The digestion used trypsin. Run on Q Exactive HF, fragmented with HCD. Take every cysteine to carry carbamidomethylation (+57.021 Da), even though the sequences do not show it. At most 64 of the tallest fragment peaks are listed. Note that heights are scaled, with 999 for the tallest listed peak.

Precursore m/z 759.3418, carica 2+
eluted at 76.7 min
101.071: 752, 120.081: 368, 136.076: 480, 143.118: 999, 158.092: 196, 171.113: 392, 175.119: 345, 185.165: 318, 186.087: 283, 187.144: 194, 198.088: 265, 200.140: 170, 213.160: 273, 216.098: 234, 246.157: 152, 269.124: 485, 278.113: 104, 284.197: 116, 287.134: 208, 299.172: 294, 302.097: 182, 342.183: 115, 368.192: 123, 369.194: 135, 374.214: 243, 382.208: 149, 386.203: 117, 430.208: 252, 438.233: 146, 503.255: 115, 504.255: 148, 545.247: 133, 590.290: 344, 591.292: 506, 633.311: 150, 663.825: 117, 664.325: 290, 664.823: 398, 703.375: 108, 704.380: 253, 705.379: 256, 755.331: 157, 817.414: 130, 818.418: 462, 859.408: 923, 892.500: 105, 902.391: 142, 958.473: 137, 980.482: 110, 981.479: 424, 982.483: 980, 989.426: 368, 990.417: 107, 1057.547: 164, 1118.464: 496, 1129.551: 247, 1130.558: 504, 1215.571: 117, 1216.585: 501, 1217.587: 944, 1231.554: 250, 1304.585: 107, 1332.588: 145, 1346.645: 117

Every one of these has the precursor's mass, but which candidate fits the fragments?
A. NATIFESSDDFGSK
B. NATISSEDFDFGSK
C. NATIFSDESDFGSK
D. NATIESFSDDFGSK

NATIESFSDDFGSK, candidate D. Series b and y, matched ions: 7 for A, 6 for B, 6 for C and 9 for D.

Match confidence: confident
Ion assignments:
imm F: 120.081
a2: 158.092
b2: 186.087
b3-H2O: 269.124
b3: 287.134
b4-H2O: 382.208
y4: 438.233
y7: 755.331
y8: 902.391
y9: 989.426
y10: 1118.464
y11: 1231.554
y12: 1332.588